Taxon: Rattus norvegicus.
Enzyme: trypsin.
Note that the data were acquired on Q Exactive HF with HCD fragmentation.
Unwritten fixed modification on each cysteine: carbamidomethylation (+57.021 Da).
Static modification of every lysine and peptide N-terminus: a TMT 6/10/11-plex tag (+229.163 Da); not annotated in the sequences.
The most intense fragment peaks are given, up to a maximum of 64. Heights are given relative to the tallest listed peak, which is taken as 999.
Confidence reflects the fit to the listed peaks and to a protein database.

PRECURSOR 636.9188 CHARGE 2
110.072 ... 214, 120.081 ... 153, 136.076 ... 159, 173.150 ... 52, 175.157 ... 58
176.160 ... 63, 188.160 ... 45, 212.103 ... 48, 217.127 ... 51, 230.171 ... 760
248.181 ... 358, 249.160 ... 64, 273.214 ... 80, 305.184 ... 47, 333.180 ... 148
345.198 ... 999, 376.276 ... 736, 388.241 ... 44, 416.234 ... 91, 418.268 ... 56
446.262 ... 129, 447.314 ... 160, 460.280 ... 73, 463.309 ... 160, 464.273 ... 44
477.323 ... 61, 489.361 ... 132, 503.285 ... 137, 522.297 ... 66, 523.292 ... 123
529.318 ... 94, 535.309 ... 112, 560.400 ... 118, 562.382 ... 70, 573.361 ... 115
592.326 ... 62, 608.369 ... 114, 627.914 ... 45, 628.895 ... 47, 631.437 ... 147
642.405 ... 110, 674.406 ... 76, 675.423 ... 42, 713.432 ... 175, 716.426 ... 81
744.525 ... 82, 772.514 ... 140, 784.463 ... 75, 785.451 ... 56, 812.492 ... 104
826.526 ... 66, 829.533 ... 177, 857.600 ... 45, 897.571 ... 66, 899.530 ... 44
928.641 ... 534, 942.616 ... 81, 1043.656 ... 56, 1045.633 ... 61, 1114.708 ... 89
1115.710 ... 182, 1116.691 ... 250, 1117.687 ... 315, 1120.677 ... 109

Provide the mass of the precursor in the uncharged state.
That works out to 1271.823 Da: (m/z − 1.00728) × 2.

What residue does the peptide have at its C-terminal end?
That is lysine (K).

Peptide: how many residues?
Residue count: 8.

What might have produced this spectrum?
N(deam)ALLALAK (99%)

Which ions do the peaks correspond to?
mz,ion
376.28,y1 +K
447.31,y2 +A
560.40,y3 +L
631.44,y4 +A
744.53,y5 +L
857.60,y6 +L
928.64,y7 +A
345.20,b1 +N(deam)
416.23,b2 +A
529.32,b3 +L
642.41,b4 +L
713.43,b5 +A
826.53,b6 +L
897.57,b7 +A
388.24,a2
627.91,precursor-H2O^2
230.17,tag ion

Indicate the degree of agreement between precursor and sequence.
The calculated m/z equals 636.9182; accordingly, the error equals +0.9 ppm.

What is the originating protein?
Annexin A1 (Anxa1, P07150), residues 178 to 185.